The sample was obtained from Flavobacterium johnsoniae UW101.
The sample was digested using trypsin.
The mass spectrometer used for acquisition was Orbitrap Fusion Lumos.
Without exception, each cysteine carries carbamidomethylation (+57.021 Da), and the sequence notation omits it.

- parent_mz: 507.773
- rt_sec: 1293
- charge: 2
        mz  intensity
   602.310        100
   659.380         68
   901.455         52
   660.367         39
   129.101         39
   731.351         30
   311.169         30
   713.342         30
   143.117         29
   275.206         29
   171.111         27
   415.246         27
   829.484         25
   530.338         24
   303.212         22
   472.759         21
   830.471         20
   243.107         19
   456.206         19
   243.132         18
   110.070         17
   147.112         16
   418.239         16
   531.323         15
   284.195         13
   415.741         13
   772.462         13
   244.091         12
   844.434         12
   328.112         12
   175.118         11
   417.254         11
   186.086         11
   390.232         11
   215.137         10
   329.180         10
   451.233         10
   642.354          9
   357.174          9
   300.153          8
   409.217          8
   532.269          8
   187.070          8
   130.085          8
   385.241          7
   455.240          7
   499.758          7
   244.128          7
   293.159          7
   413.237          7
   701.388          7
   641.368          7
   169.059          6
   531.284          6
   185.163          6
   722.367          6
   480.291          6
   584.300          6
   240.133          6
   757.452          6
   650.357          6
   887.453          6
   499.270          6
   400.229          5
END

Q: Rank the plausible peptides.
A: LGIEPDN[+0.9840]KK
Confidence: 0.99

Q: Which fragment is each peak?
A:
y(1)-H2O	129.101
y(1)-NH3	130.085
a(2)	143.117
y(1)	147.112
b(2)	171.111
y(4)-H2O 2+	244.128
y(2)	275.206
b(3)	284.195
internal GIE	300.153
internal PDN[+0.9840]	328.112
y(6)-H2O 2+	357.174
a(4)	385.241
y(3)	390.232
b(4)	413.237
y(8) 2+	451.233
internal PDN[+0.9840]K	456.206
y(5)-H2O	584.300
y(5)	602.310
y(6)-H2O	713.342
y(6)	731.351
y(7)	844.434
y(8)	901.455

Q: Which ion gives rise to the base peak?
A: The peak at m/z 602.310 is the ion y(5), which here means the last 5 residues (PDNKK), charge 1+.